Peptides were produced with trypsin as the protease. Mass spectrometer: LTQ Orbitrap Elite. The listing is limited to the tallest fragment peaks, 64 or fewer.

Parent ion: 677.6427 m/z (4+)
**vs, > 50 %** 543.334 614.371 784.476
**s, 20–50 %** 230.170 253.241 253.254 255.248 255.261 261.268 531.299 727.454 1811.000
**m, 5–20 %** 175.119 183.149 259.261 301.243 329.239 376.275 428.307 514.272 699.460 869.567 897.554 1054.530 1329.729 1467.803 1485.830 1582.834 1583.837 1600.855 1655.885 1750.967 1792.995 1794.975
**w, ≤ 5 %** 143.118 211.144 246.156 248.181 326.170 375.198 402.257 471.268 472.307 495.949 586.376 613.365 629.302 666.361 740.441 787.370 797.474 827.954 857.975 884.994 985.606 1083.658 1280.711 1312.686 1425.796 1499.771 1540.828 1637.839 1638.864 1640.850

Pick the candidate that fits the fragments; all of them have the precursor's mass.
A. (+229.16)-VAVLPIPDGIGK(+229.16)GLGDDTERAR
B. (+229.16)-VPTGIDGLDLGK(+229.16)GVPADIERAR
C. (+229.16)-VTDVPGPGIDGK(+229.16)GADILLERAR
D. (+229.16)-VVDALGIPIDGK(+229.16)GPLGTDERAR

(+229.16)-VVDALGIPIDGK(+229.16)GPLGTDERAR, choice D.

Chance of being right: 99%
Peak labels:
mz,ion
175.119,y1
183.149,internal IP-CO
211.144,internal IP
230.170,whole tag
246.156,y2
301.243,a1
326.170,internal PID
329.239,b1
402.257,y3
428.307,b2
472.307,internal GK(+229.16)G
495.949,y12^3
514.272,y4-NH3
531.299,y4
543.334,b3
586.376,a4
614.371,b4
629.302,y5-NH3
699.460,a5
727.454,b5
784.476,b6
787.370,y7-NH3
797.474,internal PIDGK(+229.16)G
869.567,a7
897.554,b7
1054.530,y10-NH3
1485.830,y12
1583.837,y13-NH3
1600.855,y13
1792.995,y15-H2O
1811.000,y15